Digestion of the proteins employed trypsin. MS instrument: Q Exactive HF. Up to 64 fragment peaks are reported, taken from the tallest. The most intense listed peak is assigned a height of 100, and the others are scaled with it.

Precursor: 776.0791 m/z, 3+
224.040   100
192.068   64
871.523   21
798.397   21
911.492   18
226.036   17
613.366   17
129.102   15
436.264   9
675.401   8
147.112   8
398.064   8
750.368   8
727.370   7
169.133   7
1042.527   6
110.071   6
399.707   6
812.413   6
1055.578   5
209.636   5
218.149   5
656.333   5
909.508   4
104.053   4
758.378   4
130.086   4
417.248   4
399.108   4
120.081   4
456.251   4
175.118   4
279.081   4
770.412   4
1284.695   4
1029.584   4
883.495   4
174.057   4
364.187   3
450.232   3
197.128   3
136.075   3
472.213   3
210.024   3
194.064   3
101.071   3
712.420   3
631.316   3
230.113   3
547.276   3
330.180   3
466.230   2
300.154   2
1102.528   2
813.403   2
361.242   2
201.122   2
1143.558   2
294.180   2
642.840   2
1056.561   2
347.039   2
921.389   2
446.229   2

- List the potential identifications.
  ERADAIAAIMTQEQGKPVAQAK, probability 0.99

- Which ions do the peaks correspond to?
  101.071: imm Q | 104.053: imm M | 129.102: y1-H2O | 130.086: y1-NH3 | 147.112: y1 | 201.122: y2-NH3 | 218.149: y2 | 300.154: int. DAI | 364.187: b7²⁺ | 399.707: b8²⁺ | 417.248: y4 | 456.251: b9²⁺ | 472.213: b4 | 613.366: y6 | 642.840: y12²⁺ | 656.333: b6 | 727.370: b7 | 770.412: parent-NH3³⁺ | 798.397: b8 | 883.495: y17-H2O²⁺ | 909.508: y9-NH3 | 911.492: b9 | 1042.527: b10 | 1055.578: y10 | 1284.695: y12

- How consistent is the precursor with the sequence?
  With a calculated m/z of 776.0776, the error comes to +1.9 ppm.

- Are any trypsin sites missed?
  1: after R2.

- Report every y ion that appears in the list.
  y1, y2, y4, y6, y10 and y12.

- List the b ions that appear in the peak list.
  b4, b6, b7, b8, b9 and b10.